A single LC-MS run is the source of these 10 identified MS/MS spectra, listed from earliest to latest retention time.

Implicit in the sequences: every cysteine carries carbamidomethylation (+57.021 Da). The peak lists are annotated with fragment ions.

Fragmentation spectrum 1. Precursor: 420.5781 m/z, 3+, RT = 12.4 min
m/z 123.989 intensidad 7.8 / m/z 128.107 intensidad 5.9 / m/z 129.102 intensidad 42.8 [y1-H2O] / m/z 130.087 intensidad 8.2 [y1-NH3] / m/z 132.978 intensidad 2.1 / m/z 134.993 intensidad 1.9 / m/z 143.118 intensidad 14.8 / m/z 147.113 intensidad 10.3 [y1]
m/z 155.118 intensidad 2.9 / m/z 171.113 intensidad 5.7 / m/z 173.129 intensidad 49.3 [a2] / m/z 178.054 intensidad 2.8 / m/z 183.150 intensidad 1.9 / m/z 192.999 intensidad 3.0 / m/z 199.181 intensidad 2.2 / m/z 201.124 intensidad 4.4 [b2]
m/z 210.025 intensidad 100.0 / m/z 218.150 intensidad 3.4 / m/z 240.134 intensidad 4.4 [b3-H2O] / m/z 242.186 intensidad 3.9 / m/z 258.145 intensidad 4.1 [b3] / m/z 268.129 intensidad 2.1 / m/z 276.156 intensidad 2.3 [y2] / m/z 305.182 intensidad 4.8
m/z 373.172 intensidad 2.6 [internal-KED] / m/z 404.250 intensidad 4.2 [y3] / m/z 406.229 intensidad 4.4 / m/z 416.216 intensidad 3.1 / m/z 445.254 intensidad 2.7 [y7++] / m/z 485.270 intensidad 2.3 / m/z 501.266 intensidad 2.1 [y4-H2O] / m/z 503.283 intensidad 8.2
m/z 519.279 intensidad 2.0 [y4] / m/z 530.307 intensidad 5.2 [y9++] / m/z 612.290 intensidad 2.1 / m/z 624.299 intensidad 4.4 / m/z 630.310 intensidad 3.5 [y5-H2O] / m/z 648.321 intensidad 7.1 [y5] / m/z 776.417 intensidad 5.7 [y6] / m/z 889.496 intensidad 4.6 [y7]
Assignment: TVGILKEDKEK (99%)
Elemental formula: C55H98N14O19 | Stretches of unproven order: T1-V2

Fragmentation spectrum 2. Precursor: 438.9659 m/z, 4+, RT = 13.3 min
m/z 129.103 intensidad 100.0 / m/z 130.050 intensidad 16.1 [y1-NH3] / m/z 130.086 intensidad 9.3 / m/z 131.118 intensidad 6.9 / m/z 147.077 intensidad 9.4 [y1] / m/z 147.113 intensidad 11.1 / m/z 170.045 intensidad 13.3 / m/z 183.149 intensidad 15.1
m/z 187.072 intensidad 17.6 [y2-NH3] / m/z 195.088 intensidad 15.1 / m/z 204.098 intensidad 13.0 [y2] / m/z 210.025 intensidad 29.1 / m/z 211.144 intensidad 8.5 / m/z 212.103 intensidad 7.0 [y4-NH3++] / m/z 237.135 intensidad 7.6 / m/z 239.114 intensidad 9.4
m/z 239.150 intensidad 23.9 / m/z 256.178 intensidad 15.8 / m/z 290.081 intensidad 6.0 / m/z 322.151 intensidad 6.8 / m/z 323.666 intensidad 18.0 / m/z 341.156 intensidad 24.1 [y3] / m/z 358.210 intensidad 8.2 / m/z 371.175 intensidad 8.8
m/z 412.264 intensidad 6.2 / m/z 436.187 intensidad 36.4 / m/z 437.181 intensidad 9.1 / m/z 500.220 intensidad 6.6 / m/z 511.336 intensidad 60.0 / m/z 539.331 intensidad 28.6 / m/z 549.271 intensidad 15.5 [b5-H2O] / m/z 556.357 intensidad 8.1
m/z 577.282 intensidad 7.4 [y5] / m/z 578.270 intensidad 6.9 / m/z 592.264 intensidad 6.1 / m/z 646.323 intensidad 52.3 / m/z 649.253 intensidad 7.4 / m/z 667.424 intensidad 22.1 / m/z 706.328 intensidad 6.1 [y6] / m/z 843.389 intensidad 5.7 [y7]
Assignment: IQTHSETIHEHVHGQ (90%)
Elemental formula: C74H113N25O25 | Stretches of unproven order: I1-I8, H11-V12

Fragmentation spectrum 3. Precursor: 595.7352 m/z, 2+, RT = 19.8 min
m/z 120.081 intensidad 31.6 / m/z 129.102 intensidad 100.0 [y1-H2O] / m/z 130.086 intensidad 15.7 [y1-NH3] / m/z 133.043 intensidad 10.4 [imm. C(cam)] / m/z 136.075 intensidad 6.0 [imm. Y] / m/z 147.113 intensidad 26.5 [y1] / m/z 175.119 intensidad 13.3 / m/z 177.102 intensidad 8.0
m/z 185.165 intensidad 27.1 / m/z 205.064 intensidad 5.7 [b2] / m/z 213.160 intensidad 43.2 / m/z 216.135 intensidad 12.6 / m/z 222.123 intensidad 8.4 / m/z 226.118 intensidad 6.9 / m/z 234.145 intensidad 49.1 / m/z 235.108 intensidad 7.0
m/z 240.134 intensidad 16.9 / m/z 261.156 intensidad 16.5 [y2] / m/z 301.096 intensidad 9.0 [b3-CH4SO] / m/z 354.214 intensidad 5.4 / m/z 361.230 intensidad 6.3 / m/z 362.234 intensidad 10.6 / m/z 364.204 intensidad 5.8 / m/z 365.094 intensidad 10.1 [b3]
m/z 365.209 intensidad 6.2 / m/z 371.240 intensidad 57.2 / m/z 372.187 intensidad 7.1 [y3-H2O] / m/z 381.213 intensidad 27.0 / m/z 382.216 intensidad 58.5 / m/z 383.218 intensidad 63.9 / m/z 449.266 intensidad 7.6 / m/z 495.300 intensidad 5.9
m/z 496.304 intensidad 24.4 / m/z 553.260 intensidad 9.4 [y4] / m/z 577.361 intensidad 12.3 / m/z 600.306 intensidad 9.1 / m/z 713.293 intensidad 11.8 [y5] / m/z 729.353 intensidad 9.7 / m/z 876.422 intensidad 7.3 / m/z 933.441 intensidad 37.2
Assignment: M[Oxidation]GCICYENK (90%)
Elemental formula: C47H75N13O17S3 | Stretches of unproven order: M1-G2, Y6-E7

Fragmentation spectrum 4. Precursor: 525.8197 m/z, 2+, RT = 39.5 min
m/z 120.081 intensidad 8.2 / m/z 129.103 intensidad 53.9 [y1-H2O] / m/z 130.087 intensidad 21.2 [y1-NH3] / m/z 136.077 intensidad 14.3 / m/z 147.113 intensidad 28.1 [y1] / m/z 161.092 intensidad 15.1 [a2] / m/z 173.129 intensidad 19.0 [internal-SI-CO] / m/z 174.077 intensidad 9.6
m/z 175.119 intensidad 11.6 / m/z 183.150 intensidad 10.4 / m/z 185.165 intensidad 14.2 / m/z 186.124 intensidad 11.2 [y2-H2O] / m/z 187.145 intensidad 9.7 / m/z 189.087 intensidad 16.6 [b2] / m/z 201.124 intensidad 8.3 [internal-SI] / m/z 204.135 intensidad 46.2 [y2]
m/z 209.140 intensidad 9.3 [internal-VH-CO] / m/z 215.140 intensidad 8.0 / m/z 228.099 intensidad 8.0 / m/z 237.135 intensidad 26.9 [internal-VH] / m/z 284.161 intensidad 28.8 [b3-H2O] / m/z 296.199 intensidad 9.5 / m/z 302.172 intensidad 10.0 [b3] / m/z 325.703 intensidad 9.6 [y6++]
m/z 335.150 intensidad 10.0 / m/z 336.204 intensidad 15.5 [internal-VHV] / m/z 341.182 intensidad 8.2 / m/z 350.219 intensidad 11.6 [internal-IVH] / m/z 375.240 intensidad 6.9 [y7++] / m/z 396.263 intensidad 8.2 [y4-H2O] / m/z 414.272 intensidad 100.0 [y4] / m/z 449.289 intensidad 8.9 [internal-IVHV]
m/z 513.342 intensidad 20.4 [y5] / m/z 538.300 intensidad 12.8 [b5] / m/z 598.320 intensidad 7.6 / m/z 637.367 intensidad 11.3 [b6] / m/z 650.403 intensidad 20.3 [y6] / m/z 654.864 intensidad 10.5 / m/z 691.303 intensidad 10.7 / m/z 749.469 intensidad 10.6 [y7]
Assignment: TSIVHVPIGK (99%)
Elemental formula: C48H83N13O13 | Stretches of unproven order: T1-S2, P7-I8

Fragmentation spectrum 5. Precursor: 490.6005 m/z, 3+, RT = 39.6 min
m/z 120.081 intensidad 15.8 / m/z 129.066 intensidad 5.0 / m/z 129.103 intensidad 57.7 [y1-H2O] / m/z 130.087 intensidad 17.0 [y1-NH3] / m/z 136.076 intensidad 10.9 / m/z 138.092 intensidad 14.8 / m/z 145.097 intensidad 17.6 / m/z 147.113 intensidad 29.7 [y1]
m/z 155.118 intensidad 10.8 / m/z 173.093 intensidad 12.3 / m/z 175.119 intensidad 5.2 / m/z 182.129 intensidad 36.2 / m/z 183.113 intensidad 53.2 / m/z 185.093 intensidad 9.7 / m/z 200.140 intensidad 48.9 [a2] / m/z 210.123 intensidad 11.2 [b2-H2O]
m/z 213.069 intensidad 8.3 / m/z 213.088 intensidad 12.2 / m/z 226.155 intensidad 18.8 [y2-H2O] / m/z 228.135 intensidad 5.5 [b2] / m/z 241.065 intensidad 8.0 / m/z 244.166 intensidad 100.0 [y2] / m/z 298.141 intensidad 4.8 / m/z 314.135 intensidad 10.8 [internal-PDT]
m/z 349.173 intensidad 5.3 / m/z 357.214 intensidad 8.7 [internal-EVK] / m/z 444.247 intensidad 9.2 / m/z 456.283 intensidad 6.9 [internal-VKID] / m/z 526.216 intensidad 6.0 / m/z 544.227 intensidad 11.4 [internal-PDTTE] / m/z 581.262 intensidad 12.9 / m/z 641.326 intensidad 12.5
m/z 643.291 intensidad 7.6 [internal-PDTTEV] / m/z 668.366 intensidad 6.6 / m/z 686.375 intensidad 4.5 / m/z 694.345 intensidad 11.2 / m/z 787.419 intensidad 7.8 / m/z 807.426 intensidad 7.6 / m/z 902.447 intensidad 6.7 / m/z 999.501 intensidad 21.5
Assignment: QVPDTTEVKIDPK (90%)
Elemental formula: C64H108N16O23 | Stretches of unproven order: Q1-V2, P3-D11

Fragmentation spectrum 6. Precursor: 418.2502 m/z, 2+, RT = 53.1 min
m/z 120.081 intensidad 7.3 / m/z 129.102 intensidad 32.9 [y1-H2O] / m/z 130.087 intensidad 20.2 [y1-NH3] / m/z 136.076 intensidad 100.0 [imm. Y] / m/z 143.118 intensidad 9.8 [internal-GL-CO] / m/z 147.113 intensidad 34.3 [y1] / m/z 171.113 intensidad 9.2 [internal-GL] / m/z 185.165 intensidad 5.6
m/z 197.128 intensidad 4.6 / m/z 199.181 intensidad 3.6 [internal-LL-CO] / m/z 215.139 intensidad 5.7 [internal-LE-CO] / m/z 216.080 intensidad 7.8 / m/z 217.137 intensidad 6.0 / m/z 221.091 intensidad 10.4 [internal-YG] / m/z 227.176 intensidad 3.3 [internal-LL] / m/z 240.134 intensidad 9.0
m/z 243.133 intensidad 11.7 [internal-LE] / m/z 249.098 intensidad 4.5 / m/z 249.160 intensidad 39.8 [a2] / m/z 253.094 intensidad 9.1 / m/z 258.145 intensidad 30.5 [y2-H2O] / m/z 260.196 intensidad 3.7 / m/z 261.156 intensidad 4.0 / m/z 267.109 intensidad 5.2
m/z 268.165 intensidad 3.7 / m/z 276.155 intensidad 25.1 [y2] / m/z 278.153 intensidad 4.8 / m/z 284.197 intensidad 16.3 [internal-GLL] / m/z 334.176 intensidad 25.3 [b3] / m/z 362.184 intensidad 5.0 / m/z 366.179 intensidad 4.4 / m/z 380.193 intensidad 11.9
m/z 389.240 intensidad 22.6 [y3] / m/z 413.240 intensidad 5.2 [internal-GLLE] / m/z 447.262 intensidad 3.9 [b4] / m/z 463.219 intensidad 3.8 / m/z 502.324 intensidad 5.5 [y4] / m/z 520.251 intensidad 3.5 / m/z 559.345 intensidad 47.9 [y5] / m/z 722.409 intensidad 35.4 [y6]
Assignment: IYGLLEK (99%)
Elemental formula: C40H66N8O11 | Stretches of unproven order: none

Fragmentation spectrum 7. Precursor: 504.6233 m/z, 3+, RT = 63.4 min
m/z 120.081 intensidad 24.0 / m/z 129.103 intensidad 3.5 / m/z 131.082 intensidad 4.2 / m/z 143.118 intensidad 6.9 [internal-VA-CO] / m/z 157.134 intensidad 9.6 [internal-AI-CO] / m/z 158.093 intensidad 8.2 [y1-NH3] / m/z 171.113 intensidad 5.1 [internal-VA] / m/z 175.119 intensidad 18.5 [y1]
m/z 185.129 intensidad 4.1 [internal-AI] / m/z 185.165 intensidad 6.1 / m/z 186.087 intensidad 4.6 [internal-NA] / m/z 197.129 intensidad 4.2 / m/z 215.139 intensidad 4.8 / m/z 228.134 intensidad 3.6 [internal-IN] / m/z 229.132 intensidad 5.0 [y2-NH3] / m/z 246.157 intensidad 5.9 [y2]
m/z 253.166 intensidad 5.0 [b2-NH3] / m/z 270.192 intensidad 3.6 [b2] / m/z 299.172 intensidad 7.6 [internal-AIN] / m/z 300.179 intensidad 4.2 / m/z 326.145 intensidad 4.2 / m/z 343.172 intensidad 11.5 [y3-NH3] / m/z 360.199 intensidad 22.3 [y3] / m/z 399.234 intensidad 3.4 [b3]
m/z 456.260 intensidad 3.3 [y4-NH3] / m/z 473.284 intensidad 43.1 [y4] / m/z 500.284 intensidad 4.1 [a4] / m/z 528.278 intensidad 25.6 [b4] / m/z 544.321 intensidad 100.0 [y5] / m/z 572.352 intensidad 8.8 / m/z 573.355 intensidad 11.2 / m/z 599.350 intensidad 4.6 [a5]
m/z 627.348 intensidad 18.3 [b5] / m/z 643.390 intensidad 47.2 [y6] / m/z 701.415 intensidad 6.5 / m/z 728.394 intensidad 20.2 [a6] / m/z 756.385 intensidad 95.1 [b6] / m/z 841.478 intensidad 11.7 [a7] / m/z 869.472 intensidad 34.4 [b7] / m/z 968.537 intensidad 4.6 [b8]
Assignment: LREEVEIVAINAR (99%)
Elemental formula: C65H114N20O21 | Stretches of unproven order: L1-R2

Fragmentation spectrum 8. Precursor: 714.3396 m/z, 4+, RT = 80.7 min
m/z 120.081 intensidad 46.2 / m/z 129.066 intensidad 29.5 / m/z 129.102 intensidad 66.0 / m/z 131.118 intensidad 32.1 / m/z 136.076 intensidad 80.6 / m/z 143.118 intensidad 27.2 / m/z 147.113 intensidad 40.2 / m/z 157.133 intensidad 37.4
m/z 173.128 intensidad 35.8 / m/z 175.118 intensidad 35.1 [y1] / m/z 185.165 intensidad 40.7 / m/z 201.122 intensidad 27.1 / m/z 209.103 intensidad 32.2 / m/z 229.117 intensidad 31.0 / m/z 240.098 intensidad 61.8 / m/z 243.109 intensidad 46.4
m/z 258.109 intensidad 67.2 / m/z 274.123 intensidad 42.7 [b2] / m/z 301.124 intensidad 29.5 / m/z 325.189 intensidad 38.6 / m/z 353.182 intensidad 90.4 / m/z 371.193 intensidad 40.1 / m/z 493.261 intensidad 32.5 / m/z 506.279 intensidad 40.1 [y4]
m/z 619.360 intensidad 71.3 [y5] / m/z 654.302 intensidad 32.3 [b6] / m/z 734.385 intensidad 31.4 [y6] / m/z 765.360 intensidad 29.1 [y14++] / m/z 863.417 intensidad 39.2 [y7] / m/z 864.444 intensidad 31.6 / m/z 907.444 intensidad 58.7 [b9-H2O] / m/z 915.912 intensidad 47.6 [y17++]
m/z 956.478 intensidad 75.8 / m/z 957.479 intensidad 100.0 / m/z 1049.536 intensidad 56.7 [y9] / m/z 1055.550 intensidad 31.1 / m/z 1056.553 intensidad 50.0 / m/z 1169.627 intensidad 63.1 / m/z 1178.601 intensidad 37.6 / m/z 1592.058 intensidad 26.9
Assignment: ICATHAGITVGEDGASHQSVEDISLMR (90%)
Elemental formula: C117H192N36O43S2 | Stretches of unproven order: I1-C2, A3-A6, G7-V10, G11-D13, G14-Q18, S19-V20, S24-M26

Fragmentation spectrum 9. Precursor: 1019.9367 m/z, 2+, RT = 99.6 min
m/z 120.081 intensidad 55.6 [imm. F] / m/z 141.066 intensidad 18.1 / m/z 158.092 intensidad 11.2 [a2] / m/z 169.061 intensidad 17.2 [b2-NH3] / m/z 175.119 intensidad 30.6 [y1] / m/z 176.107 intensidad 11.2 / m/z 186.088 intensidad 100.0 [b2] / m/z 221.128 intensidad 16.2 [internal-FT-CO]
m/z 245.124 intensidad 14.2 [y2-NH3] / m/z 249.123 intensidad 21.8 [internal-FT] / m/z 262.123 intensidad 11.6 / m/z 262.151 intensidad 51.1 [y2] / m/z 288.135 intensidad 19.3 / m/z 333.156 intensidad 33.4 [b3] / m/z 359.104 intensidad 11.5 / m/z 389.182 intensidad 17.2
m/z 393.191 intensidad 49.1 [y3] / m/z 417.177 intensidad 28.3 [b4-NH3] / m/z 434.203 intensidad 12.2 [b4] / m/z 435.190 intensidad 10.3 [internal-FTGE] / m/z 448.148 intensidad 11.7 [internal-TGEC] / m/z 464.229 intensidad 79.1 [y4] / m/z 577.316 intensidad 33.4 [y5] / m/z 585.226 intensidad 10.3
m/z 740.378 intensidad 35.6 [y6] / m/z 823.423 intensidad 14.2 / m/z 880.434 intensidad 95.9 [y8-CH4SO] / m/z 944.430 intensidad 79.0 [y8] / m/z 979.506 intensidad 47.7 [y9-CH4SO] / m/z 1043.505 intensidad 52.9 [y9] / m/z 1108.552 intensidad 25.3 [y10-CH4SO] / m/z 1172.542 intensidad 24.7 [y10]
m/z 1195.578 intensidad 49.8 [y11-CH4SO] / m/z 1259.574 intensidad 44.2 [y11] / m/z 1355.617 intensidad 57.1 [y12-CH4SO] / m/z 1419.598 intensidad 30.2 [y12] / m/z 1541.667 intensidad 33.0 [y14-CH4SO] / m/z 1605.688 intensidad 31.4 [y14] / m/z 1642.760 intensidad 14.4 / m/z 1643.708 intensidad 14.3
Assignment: ANFTGECSEVGM[Oxidation]YLAMSR (99%)
Elemental formula: C84H131N23O30S3 | Stretches of unproven order: A1-N2, G5-E6, G11-M12

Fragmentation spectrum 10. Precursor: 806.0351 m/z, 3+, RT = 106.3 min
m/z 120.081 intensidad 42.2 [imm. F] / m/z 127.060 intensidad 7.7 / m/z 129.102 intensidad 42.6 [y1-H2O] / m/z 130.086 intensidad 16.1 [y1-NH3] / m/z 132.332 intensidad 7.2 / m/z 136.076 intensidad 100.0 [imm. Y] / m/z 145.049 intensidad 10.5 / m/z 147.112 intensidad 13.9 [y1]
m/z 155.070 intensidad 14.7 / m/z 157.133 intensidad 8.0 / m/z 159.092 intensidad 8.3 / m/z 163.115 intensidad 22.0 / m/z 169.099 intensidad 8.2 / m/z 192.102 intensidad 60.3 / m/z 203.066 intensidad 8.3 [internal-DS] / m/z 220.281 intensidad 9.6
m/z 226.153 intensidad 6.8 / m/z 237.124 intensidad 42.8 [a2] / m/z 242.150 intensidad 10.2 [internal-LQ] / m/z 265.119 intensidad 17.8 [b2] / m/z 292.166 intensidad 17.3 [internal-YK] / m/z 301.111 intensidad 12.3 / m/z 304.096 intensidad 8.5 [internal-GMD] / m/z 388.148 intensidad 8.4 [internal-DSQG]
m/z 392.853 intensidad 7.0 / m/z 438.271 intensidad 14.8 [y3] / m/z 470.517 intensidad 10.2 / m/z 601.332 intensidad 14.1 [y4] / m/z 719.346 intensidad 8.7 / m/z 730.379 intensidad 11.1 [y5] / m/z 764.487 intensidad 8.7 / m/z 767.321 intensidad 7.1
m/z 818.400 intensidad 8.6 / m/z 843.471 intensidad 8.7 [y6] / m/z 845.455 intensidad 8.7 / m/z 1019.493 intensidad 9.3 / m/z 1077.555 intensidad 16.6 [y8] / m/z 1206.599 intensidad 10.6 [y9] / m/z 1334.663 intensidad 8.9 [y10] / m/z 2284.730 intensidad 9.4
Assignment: YTDSQGMDALQESFIEYYKK (90%)
Elemental formula: C108H158N24O37S | Stretches of unproven order: Y1-T2, D3-L10, S13-F14, Y18-K19

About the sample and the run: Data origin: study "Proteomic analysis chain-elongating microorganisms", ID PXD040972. Cell pellets lysed by bead beating in TEAB/NaDOC/B-PER, TCA precipitation, reduction, alkylation, trypsin digestion, HLB SPE; nanoLC C18 (EASY-nLC 1200) with Q Exactive Plus Orbitrap, DDA top 10, label-free quantification. Sample conditions: organism: Clostridium kluyveri-dominated enrichment culture; material: cell pellet; medium: mineral medium. Proteins were subjected to digestion with trypsin. Fragmentation was carried out by HCD.